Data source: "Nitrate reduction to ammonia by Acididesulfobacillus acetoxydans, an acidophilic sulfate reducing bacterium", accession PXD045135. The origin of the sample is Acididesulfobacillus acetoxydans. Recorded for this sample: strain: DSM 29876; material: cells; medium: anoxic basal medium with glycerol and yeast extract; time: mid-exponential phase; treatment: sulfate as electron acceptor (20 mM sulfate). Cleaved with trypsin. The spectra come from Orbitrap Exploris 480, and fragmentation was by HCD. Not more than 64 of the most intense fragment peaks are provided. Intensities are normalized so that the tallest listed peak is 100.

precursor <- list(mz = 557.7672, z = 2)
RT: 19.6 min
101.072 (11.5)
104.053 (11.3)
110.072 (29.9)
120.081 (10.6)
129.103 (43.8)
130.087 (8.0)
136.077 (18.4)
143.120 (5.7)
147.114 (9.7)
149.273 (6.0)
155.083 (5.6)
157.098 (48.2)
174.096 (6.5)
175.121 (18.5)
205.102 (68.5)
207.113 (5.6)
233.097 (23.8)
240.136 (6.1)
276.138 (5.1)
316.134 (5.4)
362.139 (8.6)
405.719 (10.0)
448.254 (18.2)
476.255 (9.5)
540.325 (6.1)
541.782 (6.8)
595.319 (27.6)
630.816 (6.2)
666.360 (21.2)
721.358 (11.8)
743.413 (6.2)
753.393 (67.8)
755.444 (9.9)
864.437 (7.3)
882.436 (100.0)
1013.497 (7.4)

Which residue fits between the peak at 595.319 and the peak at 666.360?
Observed difference: 71.041. Matching residue: alanine (A). Residue mass: 71.037.

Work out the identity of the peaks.
175.121 = y(1) +R, 448.254 = y(4) +SSV, 595.319 = y(5) +F, 666.360 = y(6) +A, 753.393 = y(7) +S, 882.436 = y(8) +E, 233.097 = b(2) +TM, 362.139 = b(3) +E, 205.102 = a(2), 104.053 = imm. M, 120.081 = imm. F

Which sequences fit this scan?
1. TMESAFSSVR (99%)

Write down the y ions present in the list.
y1, y4, y5, y6, y7 and y8.

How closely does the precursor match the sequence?
The theoretical m/z is 557.7635, which gives an error of +6.6 ppm.

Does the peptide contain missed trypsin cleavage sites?
None.

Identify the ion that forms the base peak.
For m/z 882.436, the assignment is y(8): the last 8 residues (ESAFSSVR), charge 1+.